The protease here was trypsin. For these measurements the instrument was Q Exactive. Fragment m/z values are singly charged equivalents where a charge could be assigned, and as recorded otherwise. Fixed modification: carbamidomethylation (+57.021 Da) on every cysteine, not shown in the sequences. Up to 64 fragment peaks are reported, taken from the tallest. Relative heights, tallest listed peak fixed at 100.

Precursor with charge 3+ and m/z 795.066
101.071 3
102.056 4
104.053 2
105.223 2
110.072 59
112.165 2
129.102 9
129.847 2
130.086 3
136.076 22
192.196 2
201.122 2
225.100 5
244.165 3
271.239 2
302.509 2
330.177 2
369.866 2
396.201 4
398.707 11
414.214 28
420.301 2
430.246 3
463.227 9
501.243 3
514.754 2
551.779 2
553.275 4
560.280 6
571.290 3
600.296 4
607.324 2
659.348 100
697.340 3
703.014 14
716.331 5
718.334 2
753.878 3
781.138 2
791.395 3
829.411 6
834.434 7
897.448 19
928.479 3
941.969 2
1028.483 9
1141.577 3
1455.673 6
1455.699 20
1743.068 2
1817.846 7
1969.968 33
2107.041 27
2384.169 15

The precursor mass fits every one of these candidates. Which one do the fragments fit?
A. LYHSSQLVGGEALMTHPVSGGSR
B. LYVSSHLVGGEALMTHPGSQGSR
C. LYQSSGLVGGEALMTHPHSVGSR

Answer: A (LYHSSQLVGGEALMTHPVSGGSR). Totals of matched b and y ions: 19 for A, 2 for B and 1 for C.

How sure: 99%
Matched peaks:
101.071  Imm-Q
102.056  Imm-E
104.053  Imm-M
110.072  Imm-H
136.076  Imm-Y
225.100  int HS
330.177  y7^2
396.201  b3-H2O
398.707  y8^2
414.214  b3
463.227  y5
501.243  b4
514.754  y10^2
571.290  y11^2
659.348  y7
703.014  y21^3
716.331  b6
829.411  b7
834.434  y17^2
897.448  y9
928.479  b8
941.969  y19^2
1028.483  y10
1141.577  y11
1455.699  y15
1969.968  y20
2107.041  y21